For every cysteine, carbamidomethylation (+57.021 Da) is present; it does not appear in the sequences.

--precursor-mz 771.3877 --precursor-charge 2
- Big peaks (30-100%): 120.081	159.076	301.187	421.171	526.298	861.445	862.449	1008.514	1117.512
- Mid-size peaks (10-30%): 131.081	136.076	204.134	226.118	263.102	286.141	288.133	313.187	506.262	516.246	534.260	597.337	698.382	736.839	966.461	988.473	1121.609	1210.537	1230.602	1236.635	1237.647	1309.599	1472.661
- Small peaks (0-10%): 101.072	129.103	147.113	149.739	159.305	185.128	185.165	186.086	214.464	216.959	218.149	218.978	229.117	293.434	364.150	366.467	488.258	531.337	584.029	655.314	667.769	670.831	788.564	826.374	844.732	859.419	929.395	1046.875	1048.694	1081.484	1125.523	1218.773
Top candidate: GTFDIFYTAPQPGK
Confidence: high
Chemical formula: C73H104N16O21
Calculated mass: 1540.7562 Da
Precursor error: +3.0 ppm
Source protein: Filamin-A (FLNA, P21333)
Residues whose order the peaks leave open: G1-T2, P10-Q11
Annotated peaks: y1 147.11; y2 204.13; y3 301.19; y5 526.30; y6 597.34; y7 698.38; y8 861.45; y9 1008.51; y10 1121.61; y11 1236.64; b2 159.08; b4 421.17; b5 534.26; y1-H2O 129.10; b3-H2O 288.13; b5-H2O 516.25; b7-H2O 826.37; a2 131.08; a5 506.26; PQ internal 226.12; DI internal 229.12; FD internal 263.10; TFD internal 364.15; imm Q 101.07; imm F 120.08; imm Y 136.08; y8 isotope 862.45; y11 isotope 1237.65

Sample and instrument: Organism of origin: Homo sapiens. The fragmentation method was HCD.